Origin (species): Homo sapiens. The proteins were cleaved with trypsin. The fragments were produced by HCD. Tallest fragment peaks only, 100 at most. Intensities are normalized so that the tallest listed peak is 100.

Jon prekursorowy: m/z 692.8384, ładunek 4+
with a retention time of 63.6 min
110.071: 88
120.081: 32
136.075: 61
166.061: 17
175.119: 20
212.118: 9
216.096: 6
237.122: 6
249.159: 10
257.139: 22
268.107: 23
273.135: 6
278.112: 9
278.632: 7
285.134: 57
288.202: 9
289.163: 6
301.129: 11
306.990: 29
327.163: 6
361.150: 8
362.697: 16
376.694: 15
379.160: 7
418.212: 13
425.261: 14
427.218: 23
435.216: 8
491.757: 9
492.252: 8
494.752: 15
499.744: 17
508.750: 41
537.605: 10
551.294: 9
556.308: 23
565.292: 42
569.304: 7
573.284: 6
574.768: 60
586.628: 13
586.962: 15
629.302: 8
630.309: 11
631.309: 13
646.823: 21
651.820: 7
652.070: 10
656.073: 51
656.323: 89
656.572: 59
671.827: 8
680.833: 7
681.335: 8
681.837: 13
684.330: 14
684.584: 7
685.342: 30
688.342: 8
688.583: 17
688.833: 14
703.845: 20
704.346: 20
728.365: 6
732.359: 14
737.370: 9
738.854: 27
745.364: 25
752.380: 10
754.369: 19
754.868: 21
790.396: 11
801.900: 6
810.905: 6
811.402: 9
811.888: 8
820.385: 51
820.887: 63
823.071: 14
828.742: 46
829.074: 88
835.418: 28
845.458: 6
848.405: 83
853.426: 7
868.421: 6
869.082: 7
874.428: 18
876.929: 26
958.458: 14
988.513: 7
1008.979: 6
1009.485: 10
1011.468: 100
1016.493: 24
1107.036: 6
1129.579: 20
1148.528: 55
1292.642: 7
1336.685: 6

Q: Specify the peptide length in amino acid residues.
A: Residue count: 21.

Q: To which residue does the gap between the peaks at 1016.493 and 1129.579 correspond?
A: The separation is 113.086, consistent with leucine or isoleucine (L/I) at residue mass 113.084.

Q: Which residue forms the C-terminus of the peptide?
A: Arginine, i.e. R.

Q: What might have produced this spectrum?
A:
1. FHDRPVTYLYNTLHYYEMHLR: very strong

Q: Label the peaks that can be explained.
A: 110.071 = immonium H, 120.081 = immonium F, 136.075 = immonium Y, 175.119 = y1, 216.096 = int. NT, 257.139 = a2, 273.135 = int. HY-CO, 278.112 = int. YN, 278.632 = b4 2+, 285.134 = b2, 288.202 = y2, 301.129 = int. HY, 327.163 = b5 2+, 361.150 = int. YNT-H2O, 376.694 = b6 2+, 379.160 = int. YNT, 418.212 = b7-H2O 2+, 425.261 = y3, 427.218 = b7 2+, 499.744 = b8-H2O 2+, 508.750 = b8 2+, 565.292 = b9 2+, 574.768 = y8 2+, 586.628 = b14 3+, 586.962 = b14 3+ iso1, 631.309 = y9 2+, 646.823 = b10 2+, 656.073 = y20 4+, 656.323 = y20 4+ iso1, 656.572 = y20 4+ iso2, 681.837 = y10 2+, 685.342 = y5, 688.342 = prec-H2O 4+, 688.583 = prec-NH3 4+, 688.833 = prec-NH3 4+ iso1, 703.845 = b11 2+, 704.346 = b11 2+ iso1, 738.854 = y11 2+, 745.364 = b12-H2O 2+, 752.380 = b6, 754.369 = b12 2+, 754.868 = b12 2+ iso1, 790.396 = y18 3+, 801.900 = b13-H2O 2+, 810.905 = b13 2+, 811.402 = b13 2+ iso1, 820.385 = y12 2+, 820.887 = y12 2+ iso1, 828.742 = y19 3+, 829.074 = y19 3+ iso1, 835.418 = b7-H2O, 848.405 = y6, 853.426 = b7, 868.421 = y13-NH3 2+, 874.428 = y20 3+, 876.929 = y13 2+, 958.458 = y14 2+, 1008.979 = y15 2+, 1009.485 = y15 2+ iso1, 1011.468 = y7, 1016.493 = b8, 1129.579 = b9, 1148.528 = y8, 1292.642 = b10